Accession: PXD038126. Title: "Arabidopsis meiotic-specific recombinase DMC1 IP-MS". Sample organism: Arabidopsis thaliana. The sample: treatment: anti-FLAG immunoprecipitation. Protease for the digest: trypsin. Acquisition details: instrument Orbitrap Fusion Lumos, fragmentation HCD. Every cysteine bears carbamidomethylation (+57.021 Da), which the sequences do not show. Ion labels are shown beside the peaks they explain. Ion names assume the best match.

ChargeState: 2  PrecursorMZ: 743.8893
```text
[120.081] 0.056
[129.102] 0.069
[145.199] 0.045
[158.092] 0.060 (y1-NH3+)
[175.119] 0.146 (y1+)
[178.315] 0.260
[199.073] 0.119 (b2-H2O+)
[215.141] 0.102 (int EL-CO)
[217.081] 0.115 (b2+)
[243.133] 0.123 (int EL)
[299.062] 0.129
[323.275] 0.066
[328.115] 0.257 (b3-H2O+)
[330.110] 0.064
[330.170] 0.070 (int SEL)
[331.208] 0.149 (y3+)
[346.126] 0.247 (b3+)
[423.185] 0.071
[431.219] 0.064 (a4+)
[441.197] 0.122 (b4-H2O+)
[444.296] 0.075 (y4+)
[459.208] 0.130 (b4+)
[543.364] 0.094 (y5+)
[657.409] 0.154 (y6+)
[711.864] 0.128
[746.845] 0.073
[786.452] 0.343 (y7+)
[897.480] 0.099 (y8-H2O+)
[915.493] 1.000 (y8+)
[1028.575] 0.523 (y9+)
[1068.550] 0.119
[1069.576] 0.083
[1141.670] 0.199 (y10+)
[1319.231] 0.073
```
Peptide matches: {"ESELIEENVLGVR": "confident"}
Mods: none
Formula: C63H107N17O24
Precursor error: -2.3 ppm
Cleavages seen: 10 of 12
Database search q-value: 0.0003